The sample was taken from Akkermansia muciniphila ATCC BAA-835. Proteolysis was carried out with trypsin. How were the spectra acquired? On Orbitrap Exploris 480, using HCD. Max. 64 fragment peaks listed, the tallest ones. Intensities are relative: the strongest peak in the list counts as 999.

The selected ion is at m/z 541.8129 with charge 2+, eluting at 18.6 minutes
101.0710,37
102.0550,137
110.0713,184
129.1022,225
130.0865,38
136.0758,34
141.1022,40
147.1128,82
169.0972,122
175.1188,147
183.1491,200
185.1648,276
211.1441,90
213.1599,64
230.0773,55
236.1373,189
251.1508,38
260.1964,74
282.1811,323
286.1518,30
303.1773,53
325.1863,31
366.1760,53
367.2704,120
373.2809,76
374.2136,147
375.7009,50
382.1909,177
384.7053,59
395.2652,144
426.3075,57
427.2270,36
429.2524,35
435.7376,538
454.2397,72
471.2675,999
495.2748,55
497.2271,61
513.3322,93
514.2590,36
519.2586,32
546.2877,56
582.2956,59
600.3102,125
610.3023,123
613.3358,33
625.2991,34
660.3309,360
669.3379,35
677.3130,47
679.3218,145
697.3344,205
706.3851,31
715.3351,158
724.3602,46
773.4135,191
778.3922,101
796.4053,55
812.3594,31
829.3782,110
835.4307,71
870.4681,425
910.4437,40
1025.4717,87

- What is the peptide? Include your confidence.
  VIPLNGDQVK (99%)

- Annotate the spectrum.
  435.74 is y(8)^2 | 870.47 is y(8) | 660.33 is y(6) | 185.16 is a(2) | 129.10 is y(1)-18 | 773.41 is y(7) | 147.11 is y(1) | 213.16 is b(2) | 546.29 is y(5) | 130.09 is y(1)-17 | 101.07 is immonium Q | 427.23 is y(8)-17^2 | 325.19 is int. PLN
Probably co-isolated: IMHLDSVNDEPAQR/3 at m/z 542.26, with 175.12 is y(1) | 303.18 is y(2) | 374.21 is y(3) | 382.19 is b(3) | 471.27 is y(4) | 495.27 is b(4) | 600.31 is y(5) | 610.30 is b(5) | 697.33 is b(6) | 715.34 is y(6) | 796.41 is b(7) | 829.38 is y(7) | 910.44 is b(8) | 1025.47 is b(9)